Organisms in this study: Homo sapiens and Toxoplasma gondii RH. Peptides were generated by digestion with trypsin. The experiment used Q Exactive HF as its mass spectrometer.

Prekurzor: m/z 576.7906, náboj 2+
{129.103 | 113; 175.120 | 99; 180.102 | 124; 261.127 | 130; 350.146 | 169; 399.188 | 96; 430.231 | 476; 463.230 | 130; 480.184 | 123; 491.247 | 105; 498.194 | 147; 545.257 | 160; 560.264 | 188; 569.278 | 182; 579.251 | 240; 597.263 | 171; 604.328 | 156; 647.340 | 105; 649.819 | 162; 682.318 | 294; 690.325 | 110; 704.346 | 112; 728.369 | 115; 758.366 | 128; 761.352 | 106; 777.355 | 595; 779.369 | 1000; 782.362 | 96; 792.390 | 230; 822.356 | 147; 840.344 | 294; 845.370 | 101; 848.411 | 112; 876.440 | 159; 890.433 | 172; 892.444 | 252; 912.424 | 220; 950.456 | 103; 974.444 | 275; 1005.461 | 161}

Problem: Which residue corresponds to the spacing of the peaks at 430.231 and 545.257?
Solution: A gap of 115.026 fits aspartate (D), residue mass 115.027.

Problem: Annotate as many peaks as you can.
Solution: y4 at 430.231, y5 at 545.257, y6 at 682.318, y7 at 779.369, b2 at 261.127, y1-H2O at 129.103, y7-H2O at 761.352, internal-PHD at 350.146, internal-LPHD at 463.230

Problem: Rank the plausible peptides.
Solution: IM(+15.99)LPHDPEGK [firm, 99%]